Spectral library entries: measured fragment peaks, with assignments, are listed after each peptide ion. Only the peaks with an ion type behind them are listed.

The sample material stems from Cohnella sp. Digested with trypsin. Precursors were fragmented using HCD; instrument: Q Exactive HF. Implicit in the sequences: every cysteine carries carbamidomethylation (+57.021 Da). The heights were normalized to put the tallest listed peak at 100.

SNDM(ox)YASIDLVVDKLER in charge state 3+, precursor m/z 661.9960
136.076 ... 58 immonium Y
175.119 ... 30 y1
185.057 ... 21 b2-NH3
202.083 ... 72 b2
263.070 ... 34 internal DM(ox)
300.084 ... 22 b3-NH3
317.110 ... 49 b3
447.119 ... 22 b4-NH3
486.298 ... 18 y8++
545.343 ... 38 y4
600.354 ... 18 y10++
640.664 ... 28 prec-CH4SO+++
643.871 ... 63 y11++
660.369 ... 61 y5
679.389 ... 100 y12++
759.438 ... 92 y6
760.921 ... 87 y13++
834.436 ... 24 y14++
858.513 ... 49 y7
891.956 ... 28 y15++
892.452 ... 39 y15++ 13C
971.587 ... 23 y8
1086.622 ... 45 y9
1286.732 ... 21 y11
Certainty: 99%

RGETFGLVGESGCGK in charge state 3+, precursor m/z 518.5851
102.055 ... 31 immonium E
120.081 ... 47 immonium F
129.103 ... 64 y1-H2O
130.087 ... 21 y1-NH3
147.113 ... 41 y1
204.135 ... 14 y2
508.220 ... 33 y5
512.584 ... 13 prec-H2O+++
637.265 ... 14 y6
648.312 ... 81 b6
694.281 ... 100 y7
733.401 ... 28 a7
761.394 ... 88 b7
793.353 ... 21 y8
Certainty: 99%

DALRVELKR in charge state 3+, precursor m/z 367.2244
102.056 ... 10 immonium E
159.077 ... 54 a2
175.120 ... 31 y1
187.071 ... 18 b2
208.653 ... 23 y3++
303.213 ... 8 y2
328.880 ... 12 y8+++
400.759 ... 10 y6++
416.298 ... 16 y3
448.790 ... 8 y7-NH3++
457.301 ... 100 y7++
492.821 ... 22 y8++
Certainty: 99%